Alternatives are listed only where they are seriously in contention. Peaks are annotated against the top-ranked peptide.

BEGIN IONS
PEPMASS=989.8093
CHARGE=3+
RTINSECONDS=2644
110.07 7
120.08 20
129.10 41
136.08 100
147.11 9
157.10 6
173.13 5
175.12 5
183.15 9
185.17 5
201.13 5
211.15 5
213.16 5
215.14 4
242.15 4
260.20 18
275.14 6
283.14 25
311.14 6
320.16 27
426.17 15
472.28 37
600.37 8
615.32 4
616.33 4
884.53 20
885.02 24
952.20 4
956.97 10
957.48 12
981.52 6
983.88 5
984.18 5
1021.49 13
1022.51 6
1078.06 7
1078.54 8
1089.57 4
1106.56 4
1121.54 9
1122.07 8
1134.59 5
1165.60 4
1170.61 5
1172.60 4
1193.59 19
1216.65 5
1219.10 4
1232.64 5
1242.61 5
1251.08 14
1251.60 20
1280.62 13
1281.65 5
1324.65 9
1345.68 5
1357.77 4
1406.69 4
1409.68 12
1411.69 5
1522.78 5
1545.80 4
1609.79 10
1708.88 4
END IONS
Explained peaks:
147.11 y1 +K
260.20 y2 +L
472.28 y4 +PD
600.37 y5 +K
1106.56 y9
1193.59 y10 +S
1280.62 y11 +S
1409.68 y12 +E
1522.78 y13 +I
1609.79 y14 +S
956.97 y17 2+ +GFV
1021.49 y18 2+ +E
1078.06 y19 2+ +I
1121.54 y20 2+ +S
1251.08 y23 2+ +DGS
1324.65 y24 2+ +F
157.10 b2 +GV
320.16 b3 +Y
1219.10 y23-CH4SO 2+
129.10 a2
173.13 internal SI-CO
201.13 internal SI
283.14 internal YF-CO
311.14 internal YF
426.17 internal YFD
120.08 immonium F
136.08 immonium Y
Interpretation: GVYFDGSSIEGFVSIESSDMM[Oxidation]LKPDLK
Confidence: 50%
Also possible: GVYFDGSSIEGFVSIESSDM[Oxidation]MLKPDLK - 45%
Protein match: Glutamine synthetase (glnA, O59648)
Position in protein: 54-80

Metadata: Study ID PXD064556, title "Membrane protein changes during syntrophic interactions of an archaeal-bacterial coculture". The study covers Nitratidesulfovibrio vulgaris str. Hildenborough and Methanococcus maripaludis S2. Sample details: treatment: monoculture; material: whole cells; medium: CCMA medium, anaerobic, 37 °C; time: stationary phase. Digestion was done with trypsin. Instrument: Orbitrap Exploris 480 (fragmentation by HCD).